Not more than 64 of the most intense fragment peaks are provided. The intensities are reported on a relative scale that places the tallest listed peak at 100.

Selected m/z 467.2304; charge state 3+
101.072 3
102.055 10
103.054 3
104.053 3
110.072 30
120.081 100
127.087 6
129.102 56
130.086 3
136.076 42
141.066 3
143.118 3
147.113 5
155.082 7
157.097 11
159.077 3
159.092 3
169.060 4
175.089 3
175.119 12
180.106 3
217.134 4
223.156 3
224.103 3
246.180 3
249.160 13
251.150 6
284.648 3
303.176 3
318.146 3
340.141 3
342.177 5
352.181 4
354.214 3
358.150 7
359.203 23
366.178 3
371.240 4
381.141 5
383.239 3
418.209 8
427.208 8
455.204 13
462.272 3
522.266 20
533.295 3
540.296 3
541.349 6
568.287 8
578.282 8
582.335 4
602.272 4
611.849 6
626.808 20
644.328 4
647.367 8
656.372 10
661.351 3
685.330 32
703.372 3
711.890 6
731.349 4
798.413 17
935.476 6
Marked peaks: 175.119 y1 +R; 359.203 y3 +PS; 180.106 y3++; 522.266 y4 +Y; 685.330 y5 +Y; 798.413 y6 +L; 935.476 y7 +H; 578.282 y9++ +GY; 626.808 y10++ +P; 418.209 y10+++; 602.272 b5; 342.177 y3-NH3; 217.134 a2; 127.087 int PG-CO; 155.082 int PG; 223.156 int HL-CO; 251.150 int HL; 318.146 int PGY; 358.150 int GYH; 455.204 int PGYH; 568.287 int PGYHL; 731.349 int PGYHLY; 110.072 immonium H; 120.081 immonium F; 136.076 immonium Y
Candidate: FPGYHLYYPSR
Probability: 99%
Modifications: none
Molecular formula: C69H90N16O16
Calculated monoisotopic mass: 1398.6721 Da
Error: -1.9 ppm
Intensity explained: 63%
Backbone bonds with an ion: 8 of 10
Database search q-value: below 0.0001
Precursor neutral mass: 1398.669 Da
Order not shown by the fragments: G3-Y4, P9-S10

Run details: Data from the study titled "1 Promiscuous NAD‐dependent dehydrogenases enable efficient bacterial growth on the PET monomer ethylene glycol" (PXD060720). Sample species: Paracoccus denitrificans SD1. Sample conditions: material: cells. Digestion: trypsin. Tandem mass spectra were obtained on Orbitrap Exploris 480 by means of HCD fragmentation.